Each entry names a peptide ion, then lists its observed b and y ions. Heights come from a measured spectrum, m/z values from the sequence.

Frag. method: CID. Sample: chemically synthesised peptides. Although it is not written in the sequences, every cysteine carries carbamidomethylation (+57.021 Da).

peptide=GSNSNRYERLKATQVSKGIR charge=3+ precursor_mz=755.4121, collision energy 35
237.163 1 y4++
259.104 1 b3
288.203 2 y2
330.214 1 y6++
345.224 6 y3
346.136 3 b4
390.175 1 b7++
394.243 3 y7++
444.767 5 y8++
460.179 2 b5
473.319 11 y4
480.285 4 y9++
532.747 29 b9++
544.333 7 y10++
560.352 25 y5
589.289 4 b10++
600.875 7 y11++
616.280 15 b6
653.337 27 b11++
659.420 58 y6
678.925 96 y12++
688.855 20 b12++
739.379 38 b13++
743.447 96 y13++
779.343 7 b7
787.478 28 y7
803.408 9 b14++
824.978 47 y14++
852.942 16 b15++
888.526 64 y8
896.458 21 b16++
903.029 6 y15++
908.386 72 b8
959.563 65 y9
960.506 65 b17++
989.017 32 b18++
1003.566 3 y17++
1045.559 100 b19++
1060.588 3 y18++
1064.487 3 b9
1087.658 24 y10
1104.104 1 y19++
1177.571 5 b10
1200.742 25 y11
1305.666 1 b11
1356.843 1 y12
1376.703 1 b12

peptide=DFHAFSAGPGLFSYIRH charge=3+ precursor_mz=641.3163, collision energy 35
213.135 1 y3++
236.103 1 b4++
263.103 1 b2
294.666 2 y4++
309.637 1 b5++
312.178 8 y2
338.182 4 y5++
388.672 1 b7++
400.162 20 b3
411.716 16 y6++
417.182 1 b8++
425.262 19 y3
465.709 2 b9++
468.259 5 y7++
471.199 18 b4
496.769 2 y8++
545.296 16 y9++
588.325 28 y4
618.267 12 b5
624.296 6 b12++
652.841 15 y12++
667.812 9 b13++
675.357 81 y5
705.299 5 b6
726.375 73 y13++
749.344 4 b14++
761.894 100 y14++
776.336 7 b7
822.426 63 y6
830.423 15 y15++
833.358 17 b8
883.936 74 b16++
930.410 1 b9
935.510 7 y7
987.432 28 b10
992.531 8 y8
1089.584 3 y9
1100.516 17 b11
1146.605 2 y10
1217.643 1 y11
1247.584 2 b12
1304.675 1 y12
1334.616 1 b13
1451.743 1 y13
1497.680 1 b14
1610.764 1 b15

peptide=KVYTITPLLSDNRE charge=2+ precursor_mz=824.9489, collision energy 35
304.162 1 y2
391.234 4 b3
402.237 1 b7++
418.204 21 y3
472.246 1 y8++
492.282 4 b4
515.321 1 b9++
522.770 1 y9++
533.231 3 y4
579.312 1 y10++
605.366 23 b5
616.350 1 b11++
620.263 14 y5
629.836 1 y11++
673.372 1 b12++
706.413 26 b6
711.367 3 y12++
733.348 8 y6
751.422 14 b13++
760.901 7 y13++
803.466 4 b7
846.432 3 y7
916.550 4 b8
943.484 100 y8
1029.634 8 b9
1044.532 91 y9
1116.666 2 b10
1157.616 20 y10
1231.693 18 b11
1258.664 19 y11
1345.736 1 b12
1421.727 24 y12
1501.837 1 b13
1520.796 7 y13

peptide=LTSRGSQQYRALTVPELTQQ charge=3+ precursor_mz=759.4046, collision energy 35
258.150 1 b5++
275.135 1 y2
376.183 3 y3
429.725 1 b8++
458.272 1 b4
489.267 1 y4
511.257 1 b9++
515.294 1 b5
589.307 1 b10++
602.326 1 b6
618.309 1 y5
624.826 1 b11++
628.354 1 y11++
681.368 6 b12++
709.886 1 y12++
715.362 59 y6
730.384 1 b7
731.892 8 b13++
773.915 1 y13++
781.426 100 b14++
814.430 3 y7
829.952 1 b15++
837.944 1 y14++
858.443 1 b8
881.460 1 y15++
894.474 14 b16++
909.971 1 y16++
915.478 2 y8
951.016 37 b17++
988.021 1 y17++
1001.539 35 b18++
1021.506 1 b9
1028.562 1 y9
1031.537 1 y18++
1065.569 52 b19++
1099.599 1 y10
1177.607 1 b10
1255.700 1 y11
1418.764 1 y12

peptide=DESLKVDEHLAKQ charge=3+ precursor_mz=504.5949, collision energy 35
147.076 4 y1
230.150 1 y4++
245.077 22 b2
275.171 8 y2
287.148 1 b5++
298.679 16 y5++
332.109 9 b3
336.682 11 b6++
346.208 51 y3
363.201 100 y6++
394.195 1 b7++
420.714 6 y7++
445.193 4 b4
458.717 1 b8++
459.293 34 y4
470.248 18 y8++
527.246 37 b9++
534.296 24 y9++
573.288 4 b5
583.788 24 b10++
590.838 20 y10++
596.352 5 y5
619.307 13 b11++
634.354 63 y11++
672.356 10 b6
683.354 41 b12++
698.875 1 y12++
725.394 3 y6
787.383 93 b7
840.421 2 y7
916.426 11 b8
939.489 3 y8
1053.485 2 b9
1067.584 1 y9
1166.569 2 b10
1180.668 1 y10
1237.606 2 b11

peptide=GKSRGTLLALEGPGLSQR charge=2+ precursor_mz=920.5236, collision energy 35
273.156 1 b3
303.178 1 y2
390.210 2 y3
429.257 6 b4
442.769 1 b9++
486.278 1 b5
499.311 1 b10++
503.294 1 y4
514.280 1 y10++
560.315 2 y5
587.326 1 b6
592.343 1 b12++
627.364 1 y12++
657.368 9 y6
669.380 1 b14++
700.410 4 b7
706.399 1 y14++
714.389 100 y7
725.922 2 b15++
769.438 2 b16++
784.449 6 y15++
813.494 7 b8
827.965 10 y16++
833.468 2 b17++
843.432 11 y8
884.531 10 b9
892.013 2 y17++
956.516 13 y9
997.615 11 b10
1027.553 22 y10
1126.658 89 b11
1140.637 14 y11
1183.679 12 b12
1253.721 8 y12
1280.732 1 b13
1337.754 4 b14
1354.769 4 y13
1411.790 22 y14
1450.838 4 b15
1537.870 1 b16
1567.891 1 y15
1654.923 1 y16
1665.928 9 b17

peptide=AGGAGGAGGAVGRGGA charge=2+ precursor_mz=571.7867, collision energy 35
186.087 3 b3
204.098 1 y3
257.124 6 b4
314.146 6 b5
322.677 1 y8++
351.188 1 y9++
360.199 9 y4
371.167 7 b6
386.707 1 y10++
415.217 1 y11++
417.220 66 y5
442.204 16 b7
443.728 4 y12++
470.241 18 b13++
479.247 8 y13++
498.752 10 b14++
499.226 10 b8
507.757 15 y14++
516.289 29 y6
527.263 12 b15++
536.268 7 y15++
556.247 2 b9
587.326 14 y7
627.284 11 b10
644.347 27 y8
701.369 100 y9
726.353 30 b11
772.406 23 y10
783.374 4 b12
829.427 23 y11
886.449 34 y12
939.476 5 b13
957.486 1 y13
996.497 1 b14
1014.508 1 y14
1053.518 1 b15
1071.529 1 y15

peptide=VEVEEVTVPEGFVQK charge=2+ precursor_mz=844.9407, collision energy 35
275.171 1 y2
328.187 1 b3
374.240 1 y3
402.716 1 y7++
457.229 2 b4
521.308 1 y4
552.308 1 y10++
578.330 1 y5
586.272 4 b5
616.830 1 y11++
681.351 1 y12++
685.340 8 b6
707.372 1 y6
730.885 1 y13++
786.388 9 b7
795.406 1 y14++
804.425 100 y7
885.456 22 b8
903.493 12 y8
982.509 1 b9
1004.541 20 y9
1103.609 5 y10
1111.552 1 b10
1168.573 1 b11
1232.652 3 y11
1315.642 1 b12
1361.695 1 y12
1414.710 1 b13
1460.763 1 y13
1542.769 1 b14
1589.806 1 y14

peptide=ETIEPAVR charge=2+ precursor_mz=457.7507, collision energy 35
175.119 6 y1
221.642 1 y4++
231.098 2 b2
274.187 2 y2
286.164 1 y5++
342.706 6 y6++
344.182 1 b3
345.224 2 y3
393.229 1 y7++
442.277 100 y4
473.224 2 b4
570.277 1 b5
571.320 14 y5
641.314 1 b6
684.404 5 y6
740.383 1 b7
785.452 1 y7